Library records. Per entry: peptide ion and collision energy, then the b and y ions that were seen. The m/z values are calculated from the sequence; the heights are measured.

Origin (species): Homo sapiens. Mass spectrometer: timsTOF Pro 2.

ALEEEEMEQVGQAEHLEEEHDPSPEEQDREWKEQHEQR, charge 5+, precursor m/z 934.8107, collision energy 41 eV
(443.214,420) "b4"
(572.256,389) "b5"
(701.299,999) "b6"
(826.380,480) "y6"
(1012.464,244) "y15^2"
(1104.507,503) "y17^2"

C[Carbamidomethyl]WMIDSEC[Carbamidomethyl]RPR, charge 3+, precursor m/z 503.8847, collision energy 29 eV
(272.172,283) "y2"
(294.655,170) "y4^2"
(347.117,220) "b2"
(402.693,325) "y6^2"
(460.206,178) "y7^2"
(478.158,207) "b3"
(516.748,400) "y8^2"
(582.268,999) "y9^2"
(588.303,132) "y4"
(591.242,166) "b4"
(668.268,218) "b10^2"
(675.308,178) "y10^2"
(717.346,145) "y5"
(804.378,103) "y6"
(919.405,178) "y7"
(922.343,17) "b7"
(1032.489,168) "y8"
(1163.530,113) "y9"

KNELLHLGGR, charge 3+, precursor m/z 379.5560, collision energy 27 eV
(289.162,557) "y3"
(326.698,492) "y6^2"
(372.188,328) "b3"
(383.240,452) "y7^2"
(402.246,845) "y4"
(424.753,497) "b7^2"
(485.272,293) "b4"
(504.783,686) "y9^2"
(539.305,999) "y5"
(598.356,363) "b5"
(652.389,249) "y6"
(735.415,442) "b6"
(765.473,512) "y7"
(848.499,308) "b7"
(905.520,259) "b8"

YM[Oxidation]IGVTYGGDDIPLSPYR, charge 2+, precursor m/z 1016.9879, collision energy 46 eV
(311.106,373) "b2"
(338.182,318) "y2"
(424.190,620) "b3"
(435.235,343) "y3"
(481.212,575) "b4"
(522.267,404) "y4"
(580.280,919) "b5"
(681.328,474) "b6"
(732.404,999) "y6"
(844.391,146) "b7"
(845.488,444) "y7"
(958.434,545) "b9"
(960.515,212) "y8"
(1075.542,282) "y9"
(1132.563,121) "y10"
(1188.488,131) "b11"
(1189.585,368) "y11"
(1301.572,272) "b12"
(1352.648,161) "y12"
(1453.696,207) "y13"
(1511.709,111) "b14"
(1609.786,136) "y15"

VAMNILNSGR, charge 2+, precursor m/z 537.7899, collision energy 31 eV
(302.153,350) "b3"
(319.172,267) "y3"
(416.196,547) "b4"
(433.215,353) "y4"
(529.280,696) "b5"
(546.299,300) "y5"
(642.364,280) "b6"
(659.383,521) "y6"
(756.407,224) "b7"
(773.426,999) "y7"
(904.467,742) "y8"
(975.504,524) "y9"

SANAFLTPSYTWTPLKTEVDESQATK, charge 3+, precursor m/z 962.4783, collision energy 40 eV
(344.156,337) "b4"
(491.225,999) "b5"
(604.309,378) "b6"
(705.357,273) "b7"
(1091.039,320) "y19^2"
(1141.563,691) "y20^2"
(1198.105,627) "y21^2"
(1364.179,598) "y24^2"

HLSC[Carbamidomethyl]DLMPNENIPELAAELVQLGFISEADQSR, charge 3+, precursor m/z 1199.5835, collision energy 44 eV
(390.210,901) "y3"
(576.274,588) "y5"
(792.348,450) "y7"
(857.364,617) "b7"
(905.432,411) "y8"
(917.927,999) "b16^2"
(1109.522,206) "y10"
(1273.125,725) "b23^2"
(1449.733,353) "y13"

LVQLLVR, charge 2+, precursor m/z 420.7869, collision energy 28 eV
(274.187,140) "y2"
(341.218,67) "b3"
(387.271,90) "y3"
(500.355,156) "y4"
(628.414,999) "y5"
(727.482,273) "y6"

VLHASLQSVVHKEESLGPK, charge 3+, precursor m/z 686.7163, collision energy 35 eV
(301.187,316) "y3"
(350.219,982) "b3"
(421.256,531) "b4"
(512.775,502) "y9^2"
(586.333,457) "b11^2"
(621.372,260) "b6"
(630.346,243) "y6"
(650.380,440) "b12^2"
(749.430,378) "b7"
(759.388,531) "y7"
(775.930,587) "y14^2"
(819.446,999) "y15^2"
(854.965,553) "y16^2"
(887.483,260) "y8"
(907.992,610) "b17^2"
(923.495,508) "y17^2"
(1024.542,282) "y9"
(1222.679,310) "y11"

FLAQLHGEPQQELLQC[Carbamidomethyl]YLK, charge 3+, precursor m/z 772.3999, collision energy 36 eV
(261.160,505) "b2"
(332.197,465) "b3"
(423.260,620) "y3"
(460.255,477) "b4"
(469.262,505) "y7^2"
(497.261,660) "b9^2"
(561.291,517) "b10^2"
(573.340,379) "b5"
(583.291,408) "y4"
(597.813,660) "y9^2"
(625.320,999) "b11^2"
(661.842,517) "y10^2"
(689.841,821) "b12^2"
(710.369,539) "y11^2"
(710.398,287) "b6"
(711.349,792) "y5"
(746.383,390) "b13^2"
(767.420,299) "b7"
(774.890,57) "y12^2"
(802.925,488) "b14^2"
(824.433,482) "y6"
(871.930,591) "y14^2"
(896.462,522) "b8"
(928.472,568) "y15^2"
(937.518,465) "y7"
(992.501,293) "y16^2"
(993.515,264) "b9"
(1028.020,827) "y17^2"
(1028.501,574) "b17^2"
(1066.560,253) "y8"
(1084.562,517) "y18^2"
(1085.043,637) "b18^2"
(1121.574,258) "b10"
(1194.619,149) "y9"
(1249.632,436) "b11"
(1419.730,218) "y11"

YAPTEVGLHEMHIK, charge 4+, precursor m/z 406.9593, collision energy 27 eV
(260.197,827) "y2"
(397.703,445) "y6^2"
(482.755,999) "y8^2"
(528.296,570) "y4"
(596.811,718) "y10^2"
(647.335,710) "y11^2"
(657.339,585) "y5"
(794.398,406) "y6"
(1063.572,468) "y9"